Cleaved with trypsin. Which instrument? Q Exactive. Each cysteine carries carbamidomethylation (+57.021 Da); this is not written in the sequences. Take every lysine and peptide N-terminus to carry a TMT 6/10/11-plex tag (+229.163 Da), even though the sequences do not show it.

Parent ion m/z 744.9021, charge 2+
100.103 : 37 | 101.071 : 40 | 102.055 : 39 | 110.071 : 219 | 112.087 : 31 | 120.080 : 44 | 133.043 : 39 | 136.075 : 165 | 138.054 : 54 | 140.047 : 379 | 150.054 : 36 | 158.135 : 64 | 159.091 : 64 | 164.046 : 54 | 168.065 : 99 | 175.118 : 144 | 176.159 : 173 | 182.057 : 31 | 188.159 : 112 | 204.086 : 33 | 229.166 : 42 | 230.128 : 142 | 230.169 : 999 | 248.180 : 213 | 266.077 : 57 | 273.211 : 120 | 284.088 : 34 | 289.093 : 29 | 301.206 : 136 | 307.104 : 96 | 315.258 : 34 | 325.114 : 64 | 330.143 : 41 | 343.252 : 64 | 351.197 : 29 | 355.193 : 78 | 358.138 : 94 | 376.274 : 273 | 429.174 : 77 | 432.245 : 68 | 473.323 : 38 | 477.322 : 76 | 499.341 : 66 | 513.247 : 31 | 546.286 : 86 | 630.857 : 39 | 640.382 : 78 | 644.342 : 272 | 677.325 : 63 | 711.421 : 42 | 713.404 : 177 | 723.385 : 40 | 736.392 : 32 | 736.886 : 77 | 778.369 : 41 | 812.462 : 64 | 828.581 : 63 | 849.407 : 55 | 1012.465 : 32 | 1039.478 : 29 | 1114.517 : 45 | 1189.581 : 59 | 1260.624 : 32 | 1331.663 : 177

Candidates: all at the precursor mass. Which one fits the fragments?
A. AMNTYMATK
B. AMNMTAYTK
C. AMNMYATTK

Chosen: B (AMNMTAYTK). Matched b and y ion counts: 6 for A, 12 for B and 8 for C.

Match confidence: 0.99
Labelled peaks: tag ion (230.169); y1 (376.274); immonium Y (136.075); b1 (301.206); a1 (273.211); b3 (546.286); y3 (640.382); y2 (477.322); b2 (432.245); y5 (812.462); b4 (677.325); b6 (849.407); y4 (711.421); b5 (778.369); p-17^2 (736.392); b7 (1012.465)